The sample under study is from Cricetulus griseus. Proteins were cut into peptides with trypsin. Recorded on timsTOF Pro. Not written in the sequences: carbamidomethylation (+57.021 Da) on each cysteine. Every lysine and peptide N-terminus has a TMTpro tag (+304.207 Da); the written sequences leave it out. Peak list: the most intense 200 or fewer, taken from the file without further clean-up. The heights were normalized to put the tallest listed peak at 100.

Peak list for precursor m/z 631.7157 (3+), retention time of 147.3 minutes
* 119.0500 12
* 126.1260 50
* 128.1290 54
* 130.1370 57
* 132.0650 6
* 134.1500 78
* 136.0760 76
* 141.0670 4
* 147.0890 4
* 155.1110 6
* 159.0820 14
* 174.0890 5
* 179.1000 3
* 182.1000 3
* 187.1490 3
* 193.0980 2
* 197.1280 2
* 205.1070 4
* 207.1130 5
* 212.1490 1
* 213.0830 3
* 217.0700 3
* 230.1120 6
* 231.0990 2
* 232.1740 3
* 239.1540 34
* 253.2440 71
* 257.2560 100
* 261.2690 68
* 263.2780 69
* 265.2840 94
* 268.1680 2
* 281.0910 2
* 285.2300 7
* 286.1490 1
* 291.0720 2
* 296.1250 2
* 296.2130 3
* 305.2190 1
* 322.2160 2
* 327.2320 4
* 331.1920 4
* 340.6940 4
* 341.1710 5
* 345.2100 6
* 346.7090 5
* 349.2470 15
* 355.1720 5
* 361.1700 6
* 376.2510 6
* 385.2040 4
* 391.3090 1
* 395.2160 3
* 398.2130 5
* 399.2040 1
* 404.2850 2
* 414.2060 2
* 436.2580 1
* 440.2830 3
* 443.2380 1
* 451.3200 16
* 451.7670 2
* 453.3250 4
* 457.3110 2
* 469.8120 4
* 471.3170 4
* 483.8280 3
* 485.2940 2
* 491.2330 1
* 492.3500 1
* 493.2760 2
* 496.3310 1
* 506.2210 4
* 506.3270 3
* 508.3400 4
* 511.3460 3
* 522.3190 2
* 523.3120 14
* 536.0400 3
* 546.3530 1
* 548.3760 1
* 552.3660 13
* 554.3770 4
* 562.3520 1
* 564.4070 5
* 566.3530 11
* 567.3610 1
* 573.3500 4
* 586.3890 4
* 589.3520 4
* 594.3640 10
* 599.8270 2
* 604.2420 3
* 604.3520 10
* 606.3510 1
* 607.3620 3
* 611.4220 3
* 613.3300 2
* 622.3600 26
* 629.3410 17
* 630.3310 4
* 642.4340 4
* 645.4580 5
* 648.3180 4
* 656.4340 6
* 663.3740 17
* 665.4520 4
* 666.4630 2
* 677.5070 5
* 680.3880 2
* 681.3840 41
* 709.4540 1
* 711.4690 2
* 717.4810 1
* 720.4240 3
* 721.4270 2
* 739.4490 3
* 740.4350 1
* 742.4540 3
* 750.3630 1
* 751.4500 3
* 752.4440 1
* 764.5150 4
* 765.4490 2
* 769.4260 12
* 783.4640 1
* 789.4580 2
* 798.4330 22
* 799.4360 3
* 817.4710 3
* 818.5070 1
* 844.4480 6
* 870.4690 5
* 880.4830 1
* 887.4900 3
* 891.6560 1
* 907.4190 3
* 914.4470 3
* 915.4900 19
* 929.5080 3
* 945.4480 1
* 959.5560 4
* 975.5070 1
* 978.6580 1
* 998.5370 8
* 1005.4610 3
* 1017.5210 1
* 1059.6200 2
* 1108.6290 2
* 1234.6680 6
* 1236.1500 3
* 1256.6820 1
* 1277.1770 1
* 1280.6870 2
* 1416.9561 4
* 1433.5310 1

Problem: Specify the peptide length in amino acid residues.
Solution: Peptide length = 12 residues.

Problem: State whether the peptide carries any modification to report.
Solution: The answer is no.

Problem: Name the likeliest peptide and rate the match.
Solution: AFASYATIVLTK, 99%

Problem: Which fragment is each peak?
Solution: 126.1260 reporter, 128.1290 reporter, 130.1370 reporter, 134.1500 reporter, 136.0760 Y immonium, 376.2510 b1, 451.3200 y1, 523.3120 b2, 552.3660 y2, 566.3530 a3, 567.3610 a3 isotope, 594.3640 b3, 663.3740 b4-H2O, 665.4520 y3, 681.3840 b4, 764.5150 y4, 844.4480 b5, 887.4900 a6, 915.4900 b6, 978.6580 y6, 998.5370 b7-H2O

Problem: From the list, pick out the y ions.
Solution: y1, y2, y3, y4 and y6.

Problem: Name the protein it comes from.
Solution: Microsomal glutathione S-transferase 1 (H671_8g19410, A0A061HWY0), residues 106 to 117 (other genes whose proteins hold it: 1).

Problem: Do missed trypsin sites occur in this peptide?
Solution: None present.

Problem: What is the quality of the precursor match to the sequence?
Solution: The computed m/z is 631.7162; the error is therefore -0.8 ppm.